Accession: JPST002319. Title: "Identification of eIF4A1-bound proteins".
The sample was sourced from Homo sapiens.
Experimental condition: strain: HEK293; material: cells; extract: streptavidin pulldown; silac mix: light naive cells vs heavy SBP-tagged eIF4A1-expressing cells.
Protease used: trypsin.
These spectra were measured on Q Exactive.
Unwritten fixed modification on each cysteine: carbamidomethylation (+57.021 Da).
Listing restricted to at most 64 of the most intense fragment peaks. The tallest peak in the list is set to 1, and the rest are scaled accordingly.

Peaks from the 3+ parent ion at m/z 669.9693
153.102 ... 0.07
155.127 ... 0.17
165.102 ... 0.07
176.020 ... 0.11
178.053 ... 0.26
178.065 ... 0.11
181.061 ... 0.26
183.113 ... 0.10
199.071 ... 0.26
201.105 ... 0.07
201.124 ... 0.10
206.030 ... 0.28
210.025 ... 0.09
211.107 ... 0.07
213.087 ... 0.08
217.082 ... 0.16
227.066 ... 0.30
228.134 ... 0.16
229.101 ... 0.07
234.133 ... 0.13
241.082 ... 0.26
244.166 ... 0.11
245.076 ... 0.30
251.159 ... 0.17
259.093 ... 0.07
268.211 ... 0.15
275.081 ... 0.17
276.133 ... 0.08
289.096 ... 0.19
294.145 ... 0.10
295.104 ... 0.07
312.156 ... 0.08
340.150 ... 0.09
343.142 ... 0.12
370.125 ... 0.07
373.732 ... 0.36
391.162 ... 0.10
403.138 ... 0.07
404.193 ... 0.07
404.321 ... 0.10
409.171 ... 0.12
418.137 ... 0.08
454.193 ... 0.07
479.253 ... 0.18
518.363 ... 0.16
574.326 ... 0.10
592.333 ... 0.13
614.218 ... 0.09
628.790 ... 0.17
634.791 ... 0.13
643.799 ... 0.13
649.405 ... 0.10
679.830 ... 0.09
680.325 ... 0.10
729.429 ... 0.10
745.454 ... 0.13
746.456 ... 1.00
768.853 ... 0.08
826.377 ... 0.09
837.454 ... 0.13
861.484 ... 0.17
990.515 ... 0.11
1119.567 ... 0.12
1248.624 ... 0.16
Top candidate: EDLNCQEEEDPMNK(+8)LK(+8)
Confidence: 99%
Also possible: none
Modifications: a heavy SILAC label on K14 and a heavy SILAC label on K16; Monoisotopic mass: 2006.8896 Da; Bond coverage: 10 of 15; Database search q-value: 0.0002; Organism: Homo sapiens; Neutral mass: 2006.886 Da
Annotated peaks: 155.127 y1, 268.211 y2, 404.321 y3, 518.363 y4, 649.405 y5, 746.456 y6, 373.732 y6++, 861.484 y7, 1119.567 y9, 768.853 y12++, 245.076 b2, 729.429 y6-NH3, 679.830 y11-H2O++, 680.325 y11-NH3++, 227.066 b2-H2O, 340.150 b3-H2O, 454.193 b4-H2O, 614.218 b5-H2O, 217.082 a2, 201.105 PM-CO internal, 213.087 DP internal, 228.134 LN internal, 229.101 PM internal, 241.082 EE-H2O internal, 251.159 NK(+8) internal, 259.093 EE internal, 275.081 NC internal, 289.096 CQ internal, 343.142 PMN internal, 403.138 NCQ internal, 418.137 CQE internal, 479.253 PMNK(+8) internal, 592.333 PMNK(+8)L internal